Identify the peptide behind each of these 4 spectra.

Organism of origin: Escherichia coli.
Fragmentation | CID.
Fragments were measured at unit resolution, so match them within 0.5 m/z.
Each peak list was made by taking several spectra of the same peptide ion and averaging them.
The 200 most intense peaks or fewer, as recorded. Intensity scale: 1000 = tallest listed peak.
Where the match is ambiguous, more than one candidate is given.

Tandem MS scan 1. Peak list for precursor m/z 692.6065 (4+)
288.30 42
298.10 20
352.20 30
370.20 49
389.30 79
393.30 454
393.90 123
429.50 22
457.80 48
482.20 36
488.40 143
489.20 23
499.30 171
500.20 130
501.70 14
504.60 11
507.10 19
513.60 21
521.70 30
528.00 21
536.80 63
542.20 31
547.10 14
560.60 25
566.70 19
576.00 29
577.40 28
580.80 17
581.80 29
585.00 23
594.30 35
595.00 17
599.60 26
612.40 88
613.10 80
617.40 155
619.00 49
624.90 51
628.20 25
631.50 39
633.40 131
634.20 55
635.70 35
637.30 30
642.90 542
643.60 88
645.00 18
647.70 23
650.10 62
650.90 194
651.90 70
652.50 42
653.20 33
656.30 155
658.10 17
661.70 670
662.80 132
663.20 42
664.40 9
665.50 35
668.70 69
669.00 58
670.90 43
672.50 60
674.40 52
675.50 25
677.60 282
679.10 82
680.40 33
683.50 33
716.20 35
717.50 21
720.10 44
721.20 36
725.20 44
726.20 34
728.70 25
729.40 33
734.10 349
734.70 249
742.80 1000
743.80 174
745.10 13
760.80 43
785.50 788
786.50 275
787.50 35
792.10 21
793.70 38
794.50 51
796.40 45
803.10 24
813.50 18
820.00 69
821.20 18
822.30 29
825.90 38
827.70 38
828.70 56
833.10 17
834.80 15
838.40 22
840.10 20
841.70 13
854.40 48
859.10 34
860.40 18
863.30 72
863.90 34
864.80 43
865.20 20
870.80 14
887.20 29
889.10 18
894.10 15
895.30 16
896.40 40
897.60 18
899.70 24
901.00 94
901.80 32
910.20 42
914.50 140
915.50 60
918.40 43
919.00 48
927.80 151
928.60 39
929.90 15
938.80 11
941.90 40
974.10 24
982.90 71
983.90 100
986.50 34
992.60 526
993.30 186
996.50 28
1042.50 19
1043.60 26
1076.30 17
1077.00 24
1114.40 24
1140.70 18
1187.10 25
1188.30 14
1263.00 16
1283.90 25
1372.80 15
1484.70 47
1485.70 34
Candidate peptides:
1. LGNTRPC[+57.0215]TTADLALPGSQEPAEVTLR - 99%
Organism: Escherichia coli
Assigned peaks:
ion	m/z
b14²⁺	742.80
y7	785.50
y7²⁺	393.30
b13-H2O²⁺	677.60
y7 M+1	786.50
y14²⁺	734.70
b12²⁺	650.90
y5	617.40
b18²⁺	927.80
y4	488.40
y8	914.50
y3	389.30
y8 M+1	915.50
b14	1484.70
y2	288.30
b14 M+1	1485.70
b5	542.20
y4 M+1	489.20

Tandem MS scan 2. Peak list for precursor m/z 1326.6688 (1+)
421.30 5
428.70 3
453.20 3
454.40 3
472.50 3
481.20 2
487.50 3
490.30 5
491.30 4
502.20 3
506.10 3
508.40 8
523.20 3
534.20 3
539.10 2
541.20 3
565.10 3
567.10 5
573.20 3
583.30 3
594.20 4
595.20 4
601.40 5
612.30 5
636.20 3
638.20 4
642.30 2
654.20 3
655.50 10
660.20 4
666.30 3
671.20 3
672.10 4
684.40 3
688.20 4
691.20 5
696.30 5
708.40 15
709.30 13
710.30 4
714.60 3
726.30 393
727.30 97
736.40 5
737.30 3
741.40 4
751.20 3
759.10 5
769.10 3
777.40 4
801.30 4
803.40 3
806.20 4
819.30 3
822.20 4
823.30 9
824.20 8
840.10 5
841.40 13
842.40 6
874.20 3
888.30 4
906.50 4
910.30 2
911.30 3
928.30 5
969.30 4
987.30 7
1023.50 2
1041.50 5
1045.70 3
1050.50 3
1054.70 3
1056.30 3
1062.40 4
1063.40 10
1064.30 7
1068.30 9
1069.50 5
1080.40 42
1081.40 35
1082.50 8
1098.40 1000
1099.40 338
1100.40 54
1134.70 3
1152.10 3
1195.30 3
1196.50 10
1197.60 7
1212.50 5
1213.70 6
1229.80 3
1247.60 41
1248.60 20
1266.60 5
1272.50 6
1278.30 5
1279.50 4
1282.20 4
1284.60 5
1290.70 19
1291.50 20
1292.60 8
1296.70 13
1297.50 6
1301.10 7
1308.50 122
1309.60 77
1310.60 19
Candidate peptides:
1. LDGLSDAFSVFR - 90%
Organism: Escherichia coli
Assigned peaks:
ion	m/z
y10	1098.40
y6	726.30
y10 M+1	1099.40
p-H2O	1308.50
y6 M+1	727.30

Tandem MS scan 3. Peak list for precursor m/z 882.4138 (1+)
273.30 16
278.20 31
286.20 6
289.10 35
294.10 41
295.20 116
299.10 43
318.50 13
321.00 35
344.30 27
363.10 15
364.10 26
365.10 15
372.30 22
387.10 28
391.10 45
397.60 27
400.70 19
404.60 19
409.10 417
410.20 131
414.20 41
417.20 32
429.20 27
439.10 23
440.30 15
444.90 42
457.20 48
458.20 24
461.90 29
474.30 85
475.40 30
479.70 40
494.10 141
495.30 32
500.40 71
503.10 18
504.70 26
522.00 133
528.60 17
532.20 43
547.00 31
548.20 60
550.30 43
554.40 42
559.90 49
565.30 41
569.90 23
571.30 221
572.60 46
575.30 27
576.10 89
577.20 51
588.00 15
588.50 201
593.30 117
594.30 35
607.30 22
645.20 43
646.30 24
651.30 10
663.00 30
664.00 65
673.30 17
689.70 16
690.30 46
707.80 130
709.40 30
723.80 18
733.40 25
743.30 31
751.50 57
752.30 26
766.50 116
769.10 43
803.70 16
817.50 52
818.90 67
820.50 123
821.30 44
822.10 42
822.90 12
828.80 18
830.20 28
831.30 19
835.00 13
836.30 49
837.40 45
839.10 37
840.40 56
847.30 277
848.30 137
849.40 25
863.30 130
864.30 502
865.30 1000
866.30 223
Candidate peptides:
1. MYNIADR - 99%
Organism: Escherichia coli
Assigned peaks:
ion	m/z
p-NH3	865.30
p-H2O	864.30
b3	409.10
y5-NH3	571.30
y5	588.50
b3 M+1	410.20
b5	593.30
b2	295.20
y4	474.30
b5 M+1	594.30
y4 M+1	475.40

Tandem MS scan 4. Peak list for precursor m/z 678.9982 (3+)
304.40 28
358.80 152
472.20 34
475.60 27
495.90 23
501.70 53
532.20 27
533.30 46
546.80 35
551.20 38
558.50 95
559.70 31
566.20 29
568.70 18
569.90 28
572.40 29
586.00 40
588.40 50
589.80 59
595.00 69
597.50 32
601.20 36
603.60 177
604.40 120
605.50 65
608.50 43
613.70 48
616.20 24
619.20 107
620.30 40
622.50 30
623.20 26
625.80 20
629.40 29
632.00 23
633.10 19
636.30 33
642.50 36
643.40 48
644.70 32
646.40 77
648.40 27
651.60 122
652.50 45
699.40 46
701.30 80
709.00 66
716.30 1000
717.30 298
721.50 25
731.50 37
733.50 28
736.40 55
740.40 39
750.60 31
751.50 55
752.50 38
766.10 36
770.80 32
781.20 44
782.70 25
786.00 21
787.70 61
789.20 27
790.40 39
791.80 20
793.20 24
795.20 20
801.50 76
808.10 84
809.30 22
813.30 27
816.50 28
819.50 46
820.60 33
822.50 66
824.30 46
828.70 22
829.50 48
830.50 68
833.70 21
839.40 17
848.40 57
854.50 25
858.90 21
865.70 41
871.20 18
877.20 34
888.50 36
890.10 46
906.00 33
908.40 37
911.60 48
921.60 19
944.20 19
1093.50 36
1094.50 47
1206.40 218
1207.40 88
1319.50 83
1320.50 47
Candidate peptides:
1. LTEQFSINC[+57.0215]LIPEADER - 90%
Organism: Escherichia coli
Assigned peaks:
ion	m/z
y6	716.30
y6 M+1	717.30
b10	1206.40
b10²⁺	603.60
y6²⁺	358.80
y5 or b5	619.20
b10 M+1	1207.40
b11	1319.50
b11 M+1	1320.50
b9	1093.50